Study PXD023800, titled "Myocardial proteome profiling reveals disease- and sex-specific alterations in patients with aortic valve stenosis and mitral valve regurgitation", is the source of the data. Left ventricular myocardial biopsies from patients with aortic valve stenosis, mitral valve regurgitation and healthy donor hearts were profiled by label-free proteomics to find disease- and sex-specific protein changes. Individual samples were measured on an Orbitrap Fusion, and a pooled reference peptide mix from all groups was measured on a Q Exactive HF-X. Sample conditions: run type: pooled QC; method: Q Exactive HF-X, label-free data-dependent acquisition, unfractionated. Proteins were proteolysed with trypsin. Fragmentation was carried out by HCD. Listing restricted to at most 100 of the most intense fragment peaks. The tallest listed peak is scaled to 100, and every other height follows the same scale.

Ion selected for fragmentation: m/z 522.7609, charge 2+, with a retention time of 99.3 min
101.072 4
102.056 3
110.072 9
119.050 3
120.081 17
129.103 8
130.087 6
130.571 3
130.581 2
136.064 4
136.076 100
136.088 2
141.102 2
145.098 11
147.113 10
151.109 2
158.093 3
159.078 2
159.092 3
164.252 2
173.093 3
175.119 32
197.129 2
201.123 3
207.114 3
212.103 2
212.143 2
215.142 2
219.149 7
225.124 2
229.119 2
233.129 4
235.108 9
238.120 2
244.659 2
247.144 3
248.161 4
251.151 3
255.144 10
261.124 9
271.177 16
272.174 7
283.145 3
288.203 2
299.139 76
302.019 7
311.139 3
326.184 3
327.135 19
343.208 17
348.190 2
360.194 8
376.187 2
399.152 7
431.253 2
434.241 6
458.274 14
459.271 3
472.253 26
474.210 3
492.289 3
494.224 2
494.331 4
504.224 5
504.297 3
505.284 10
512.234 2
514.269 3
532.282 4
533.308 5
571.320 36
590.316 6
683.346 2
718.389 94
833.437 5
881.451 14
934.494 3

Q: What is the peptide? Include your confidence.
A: YYFVEAPR
Probability: 99%
Other possibilities: -

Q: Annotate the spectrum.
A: 102.056 imm E, 120.081 imm F, 136.076 imm Y, 158.093 y(1)-NH3, 175.119 y(1), 201.123 int VE-CO, 219.149 int FV-CO, 229.119 int VE, 247.144 int FV, 255.144 y(2)-NH3, 272.174 y(2), 283.145 int YF-CO, 299.139 a(2), 311.139 int YF, 326.184 y(3)-NH3, 327.135 b(2), 343.208 y(3), 376.187 int FVE, 472.253 y(4), 474.210 b(3), 571.320 y(5), 718.389 y(6), 881.451 y(7)

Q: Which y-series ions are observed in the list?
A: y1, y2, y3, y4, y5, y6 and y7.

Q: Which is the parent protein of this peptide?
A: Proline-rich basic protein 1 (PROB1, E7EW31), residues 891 to 898.

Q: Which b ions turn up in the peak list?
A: b2 and b3.

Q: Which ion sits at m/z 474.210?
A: The signal at m/z 474.210 corresponds to b(3), namely the first 3 residues (YYF), charge 1+.